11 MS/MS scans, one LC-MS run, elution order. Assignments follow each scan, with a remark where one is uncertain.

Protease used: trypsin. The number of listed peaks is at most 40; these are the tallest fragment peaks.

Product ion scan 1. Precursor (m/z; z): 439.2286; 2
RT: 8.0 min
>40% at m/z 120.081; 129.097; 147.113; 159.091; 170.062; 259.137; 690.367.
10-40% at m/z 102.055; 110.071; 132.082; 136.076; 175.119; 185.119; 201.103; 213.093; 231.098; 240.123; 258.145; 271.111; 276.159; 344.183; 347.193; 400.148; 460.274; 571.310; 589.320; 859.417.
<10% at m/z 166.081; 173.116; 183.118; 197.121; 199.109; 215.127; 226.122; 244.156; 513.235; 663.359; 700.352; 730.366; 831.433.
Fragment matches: 147.11 [y1 +K], 276.16 [y2 +E], 347.19 [y3 +A], 460.27 [y4 +I], 589.32 [y5 +E], 690.37 [y6 +T], 258.15 [y2-H2O], 571.31 [y5-H2O], 344.18 [internal TEI], 102.06 [imm E], 159.09 [imm W]
Possible identities:
- WTEIAEK at M+1: very high, 99%
Molecular formula: C40H61N9O13
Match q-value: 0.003

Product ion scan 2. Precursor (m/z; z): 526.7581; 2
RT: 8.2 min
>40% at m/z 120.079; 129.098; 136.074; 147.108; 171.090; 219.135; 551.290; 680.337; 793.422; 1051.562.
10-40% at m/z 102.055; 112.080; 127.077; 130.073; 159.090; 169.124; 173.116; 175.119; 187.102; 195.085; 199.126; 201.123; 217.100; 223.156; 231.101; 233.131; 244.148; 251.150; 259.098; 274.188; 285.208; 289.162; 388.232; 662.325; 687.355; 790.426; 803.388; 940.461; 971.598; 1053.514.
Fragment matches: 175.12 [y1 +R], 289.16 [y2 +N], 388.23 [y3 +V], 551.29 [y4 +Y], 680.34 [y5 +E], 793.42 [y6 +I], 662.33 [y5-H2O], 102.06 [a1], 231.10 [a2], 136.07 [imm Y]
Possible identities:
- EEIEYVNR at M+1: very high, 99%
Molecular formula: C45H70N12O17
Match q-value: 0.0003

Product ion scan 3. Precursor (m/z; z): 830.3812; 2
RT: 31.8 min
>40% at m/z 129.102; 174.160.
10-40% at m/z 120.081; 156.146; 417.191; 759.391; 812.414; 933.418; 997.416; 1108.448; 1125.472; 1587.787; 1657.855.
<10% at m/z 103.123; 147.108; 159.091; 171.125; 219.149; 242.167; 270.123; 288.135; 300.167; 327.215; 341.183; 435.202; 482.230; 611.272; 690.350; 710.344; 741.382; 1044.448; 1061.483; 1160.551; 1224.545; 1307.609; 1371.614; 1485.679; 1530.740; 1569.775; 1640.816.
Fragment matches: 482.23 [y4], 611.27 [y5 +E], 710.34 [y6 +V], 997.42 [y9 +GDD], 1125.47 [y10 +Q], 1224.55 [y11 +V], 1371.61 [y12 +F], 288.14 [b2 +WT], 435.20 [b3 +F], 129.10 [y1-H2O], 933.42 [y9-CH4SO], 1061.48 [y10-CH4SO], 1108.45 [y10-NH3], 1160.55 [y11-CH4SO], 1307.61 [y12-CH4SO], 270.12 [b2-H2O], 417.19 [b3-H2O], 120.08 [imm F], 159.09 [imm W]
Possible identities:
- WTFVQGDDVETM[+15.9949]SK at M+1: high, 90%
Molecular formula: C72H107N17O26S
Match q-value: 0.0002

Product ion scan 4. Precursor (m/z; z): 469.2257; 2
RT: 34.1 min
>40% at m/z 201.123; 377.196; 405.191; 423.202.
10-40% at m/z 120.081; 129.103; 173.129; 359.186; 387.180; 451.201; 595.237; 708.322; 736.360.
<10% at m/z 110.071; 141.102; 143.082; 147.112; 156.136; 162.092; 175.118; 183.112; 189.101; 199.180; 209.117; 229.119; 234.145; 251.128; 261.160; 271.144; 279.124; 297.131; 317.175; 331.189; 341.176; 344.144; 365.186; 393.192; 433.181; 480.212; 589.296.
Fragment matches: 147.11 [y1 +K], 234.15 [y2 +S], 365.19 [y3 +M], 480.21 [y4 +D], 595.24 [y5 +D], 708.32 [y6 +L], 229.12 [b2 +DL], 129.10 [y1-H2O], 201.12 [a2], 344.14 [internal LDD]
Possible identities:
- DLLDDMSK at M+1: high, 90%
Molecular formula: C38H65N9O16S
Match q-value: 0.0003

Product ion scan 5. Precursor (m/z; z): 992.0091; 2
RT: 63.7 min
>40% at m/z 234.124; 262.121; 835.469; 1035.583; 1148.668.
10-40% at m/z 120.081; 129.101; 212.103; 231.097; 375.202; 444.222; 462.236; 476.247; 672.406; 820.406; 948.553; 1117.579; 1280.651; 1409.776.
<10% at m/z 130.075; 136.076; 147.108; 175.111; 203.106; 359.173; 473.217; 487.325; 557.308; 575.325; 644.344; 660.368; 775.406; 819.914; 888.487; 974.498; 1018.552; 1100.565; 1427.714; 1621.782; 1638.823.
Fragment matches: 476.25 [y4], 660.37 [y6 +AI], 775.41 [y7 +D], 888.49 [y8 +L], 1117.58 [y10 +QT], 1280.65 [y11 +Y], 1427.71 [y12 +F], 1638.82 [y14 +PN], 819.91 [y14²⁺], 231.10 [b2 +TE], 129.10 [y1-H2O], 1100.57 [y10-NH3], 1621.78 [y14-NH3], 203.11 [a2], 120.08 [imm F], 136.08 [imm Y]
Possible identities:
- TELPNFYQTLDAISNQK at M+1: high, 90%
Molecular formula: C88H136N22O30
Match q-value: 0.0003

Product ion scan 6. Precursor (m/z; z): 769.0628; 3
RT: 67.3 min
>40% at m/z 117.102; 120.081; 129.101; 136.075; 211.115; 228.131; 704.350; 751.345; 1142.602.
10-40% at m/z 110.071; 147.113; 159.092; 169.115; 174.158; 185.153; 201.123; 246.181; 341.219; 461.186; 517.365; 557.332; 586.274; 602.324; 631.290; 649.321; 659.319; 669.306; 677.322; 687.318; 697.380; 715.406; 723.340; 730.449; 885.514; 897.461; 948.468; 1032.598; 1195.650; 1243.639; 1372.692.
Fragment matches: 147.11 [y1 +K], 246.18 [y2 +V], 557.33 [y5 +PVD], 1142.60 [y10], 1243.64 [y11 +T], 1372.69 [y12 +E], 228.13 [b2 +VQ], 341.22 [b3 +L], 129.10 [y1-H2O], 586.27 [internal PFGHF], 110.07 [imm H], 120.08 [imm F]
Possible identities:
- VQLSGFDALETPFGHFPVDVK at M+2: high, 90%
Molecular formula: C108H159N25O31
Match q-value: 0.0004

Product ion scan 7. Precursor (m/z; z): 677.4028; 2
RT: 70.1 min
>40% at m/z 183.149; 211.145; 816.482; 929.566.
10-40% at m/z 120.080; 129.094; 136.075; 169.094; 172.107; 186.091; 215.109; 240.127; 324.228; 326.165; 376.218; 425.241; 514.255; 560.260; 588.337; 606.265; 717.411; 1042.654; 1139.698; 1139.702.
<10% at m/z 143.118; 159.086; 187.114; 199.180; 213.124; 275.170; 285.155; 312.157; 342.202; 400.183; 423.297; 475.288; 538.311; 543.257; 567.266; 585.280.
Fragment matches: none
Possible identities: unassigned

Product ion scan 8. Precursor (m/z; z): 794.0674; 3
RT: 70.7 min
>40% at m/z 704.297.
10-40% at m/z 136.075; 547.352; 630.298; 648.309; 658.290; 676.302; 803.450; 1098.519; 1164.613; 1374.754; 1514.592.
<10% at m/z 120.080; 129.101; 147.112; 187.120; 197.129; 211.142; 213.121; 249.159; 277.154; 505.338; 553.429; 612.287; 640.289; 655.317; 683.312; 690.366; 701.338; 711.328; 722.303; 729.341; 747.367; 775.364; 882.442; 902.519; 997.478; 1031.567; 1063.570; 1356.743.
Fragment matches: 147.11 [y1 +K], 690.37 [y6], 803.45 [y7 +L], 902.52 [y8 +V], 1031.57 [y9 +E], 277.15 [b2 +YL], 129.10 [y1-H2O], 249.16 [a2], 136.08 [imm Y]
Possible identities:
- YLTPDLGGNSTTQEVLEDVLSK at M+1: moderate, 75%
- YLTPDLGGN[+0.9840]STTQEVLEDVLSK: very low, 10%
- none of these: very low, 15%

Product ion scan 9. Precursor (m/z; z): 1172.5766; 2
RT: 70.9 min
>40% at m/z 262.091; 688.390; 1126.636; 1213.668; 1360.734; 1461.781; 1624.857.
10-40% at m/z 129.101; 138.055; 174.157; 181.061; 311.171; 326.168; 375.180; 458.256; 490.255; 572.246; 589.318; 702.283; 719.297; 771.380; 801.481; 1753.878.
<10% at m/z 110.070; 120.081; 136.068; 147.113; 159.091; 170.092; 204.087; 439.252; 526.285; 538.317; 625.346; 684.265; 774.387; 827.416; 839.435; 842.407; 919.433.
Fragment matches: 147.11 [y1 +K], 490.26 [y4 +DLD], 589.32 [y5 +V], 688.39 [y6 +V], 801.48 [y7 +I], 1126.64 [y10 +PEV], 1213.67 [y11 +S], 1360.73 [y12 +F], 1461.78 [y13 +T], 1624.86 [y14 +Y], 1753.88 [y15 +E], 719.30 [b6], 129.10 [y1-H2O], 311.17 [b3-CH4SO], 572.25 [b5-H2O], 702.28 [b6-NH3], 120.08 [imm F]
Possible identities:
- NM[+15.9949]LNTEYTFSPEVIVVDLDK at M+1: very high, 99%
Molecular formula: C104H163N23O36S
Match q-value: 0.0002

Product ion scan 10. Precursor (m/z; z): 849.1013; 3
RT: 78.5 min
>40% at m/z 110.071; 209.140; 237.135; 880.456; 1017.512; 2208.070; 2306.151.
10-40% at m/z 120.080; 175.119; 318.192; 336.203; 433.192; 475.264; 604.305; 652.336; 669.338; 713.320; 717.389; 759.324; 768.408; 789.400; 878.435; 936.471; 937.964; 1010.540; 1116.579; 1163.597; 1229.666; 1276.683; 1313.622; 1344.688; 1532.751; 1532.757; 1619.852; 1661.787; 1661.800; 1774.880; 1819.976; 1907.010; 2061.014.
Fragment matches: 175.12 [y1 +R], 652.34 [y5], 789.40 [y6 +H], 936.47 [y7 +F], 1163.60 [y9 +NI], 1276.68 [y10 +I], 110.07 [imm H], 120.08 [imm F]
Possible identities:
- MTKLEDHLEGIINIFHQYSVR at M+2: high, 90%
Molecular formula: C114H179N31O33S
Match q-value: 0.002

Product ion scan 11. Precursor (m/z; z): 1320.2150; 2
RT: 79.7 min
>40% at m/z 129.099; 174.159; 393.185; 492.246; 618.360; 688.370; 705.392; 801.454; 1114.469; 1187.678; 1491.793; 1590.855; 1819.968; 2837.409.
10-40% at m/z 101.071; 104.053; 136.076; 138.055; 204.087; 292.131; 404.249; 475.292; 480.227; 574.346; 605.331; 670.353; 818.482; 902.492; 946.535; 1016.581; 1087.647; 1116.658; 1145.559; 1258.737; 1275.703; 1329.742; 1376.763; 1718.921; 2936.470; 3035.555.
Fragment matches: 404.25 [y4], 475.29 [y5 +A], 574.35 [y6 +V], 1016.58 [y10], 1087.65 [y11 +A], 1275.70 [y13 +ST], 1376.76 [y14 +T], 1491.79 [y15 +D], 1590.86 [y16 +V], 1718.92 [y17 +Q], 1819.97 [y18 +T], 1187.68 [y23²⁺], 492.25 [b4], 605.33 [b5 +I], 688.37 [b6-H2O], 801.45 [b7-H2O], 902.49 [b8-H2O], 292.13 [internal YQ], 101.07 [imm Q], 136.08 [imm Y]
Possible identities:
- TYQVITLTQVDTSTATLLDVASVAK at M+1: very high, 99%
Molecular formula: C116H196N28O41
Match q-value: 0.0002